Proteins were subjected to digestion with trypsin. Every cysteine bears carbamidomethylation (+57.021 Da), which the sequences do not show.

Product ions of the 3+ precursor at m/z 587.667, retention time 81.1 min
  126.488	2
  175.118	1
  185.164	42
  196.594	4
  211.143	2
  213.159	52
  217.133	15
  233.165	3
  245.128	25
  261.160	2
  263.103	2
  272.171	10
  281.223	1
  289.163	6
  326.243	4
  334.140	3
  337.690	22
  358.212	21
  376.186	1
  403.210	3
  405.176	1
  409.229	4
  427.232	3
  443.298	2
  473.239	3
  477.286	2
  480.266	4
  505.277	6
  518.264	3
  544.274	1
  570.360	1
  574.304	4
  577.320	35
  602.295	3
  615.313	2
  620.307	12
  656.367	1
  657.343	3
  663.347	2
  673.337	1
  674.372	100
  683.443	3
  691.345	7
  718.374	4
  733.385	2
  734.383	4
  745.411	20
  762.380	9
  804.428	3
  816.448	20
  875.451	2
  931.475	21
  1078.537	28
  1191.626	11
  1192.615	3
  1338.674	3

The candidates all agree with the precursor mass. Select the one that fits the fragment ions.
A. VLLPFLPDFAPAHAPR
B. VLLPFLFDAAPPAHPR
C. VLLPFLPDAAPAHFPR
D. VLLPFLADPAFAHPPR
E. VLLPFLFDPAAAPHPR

The answer is VLLPFLFDAAPPAHPR, option B.

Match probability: 0.99
Explained peaks: y1+ = 175.12, y2+ = 272.17, y3+ = 409.23, y4+ = 480.27, y5+ = 577.32, y5++ = 289.16, y6+ = 674.37, y6++ = 337.69, y7+ = 745.41, y8+ = 816.45, y9+ = 931.48, y10+ = 1078.54, y11+ = 1191.63, y12+ = 1338.67, y13++ = 718.37, b2+ = 213.16, b3+ = 326.24, b5+ = 570.36, b6+ = 683.44, y6-NH3+ = 657.34, a2+ = 185.16, int LP = 211.14, int PF-CO = 217.13, int FL-CO = 233.17, int PF = 245.13, int FL = 261.16, int FD = 263.10, int FDA = 334.14, int LPF = 358.21, int LFD = 376.19, int PPAH = 403.21, int FDAA = 405.18, int PFLF = 505.28, int PFLFD = 620.31, int PFLFDA = 691.35